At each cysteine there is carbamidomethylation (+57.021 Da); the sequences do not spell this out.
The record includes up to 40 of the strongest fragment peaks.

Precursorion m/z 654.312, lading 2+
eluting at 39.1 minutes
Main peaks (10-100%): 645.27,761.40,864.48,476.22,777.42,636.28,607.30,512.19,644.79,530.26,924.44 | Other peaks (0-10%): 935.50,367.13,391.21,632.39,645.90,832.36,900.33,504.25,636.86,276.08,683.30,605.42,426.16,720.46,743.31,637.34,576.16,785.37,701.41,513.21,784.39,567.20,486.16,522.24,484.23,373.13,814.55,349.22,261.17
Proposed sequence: VGSEASGLMSQNK
Confidence in the match: 99%
Mods: none | Molecular formula: C52H90N16O21S | Calculated mass: 1306.6187 Da | Backbone bonds with an ion: 7 of 12 | Protein's organism: Prymnesium parvum | Observed mass: 1306.609 Da
Assignments: y2 = 261.17, y4 = 476.22, y5 = 607.30, y6 = 720.46, y7 = 777.42, y8 = 864.48, y9 = 935.50, b4 = 373.13, b8 = 701.41, b9 = 832.36, b5-H2O = 426.16, b8-H2O = 683.30, b9-H2O = 814.55, p-H2O 2+ = 645.27

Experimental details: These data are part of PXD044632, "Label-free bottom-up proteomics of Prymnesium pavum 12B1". The material is from Prymnesium parvum. Enzyme used for proteolysis: trypsin. How were the spectra acquired? On Orbitrap Fusion, using CID. Fragment masses are of low resolution, good to about 0.5 m/z.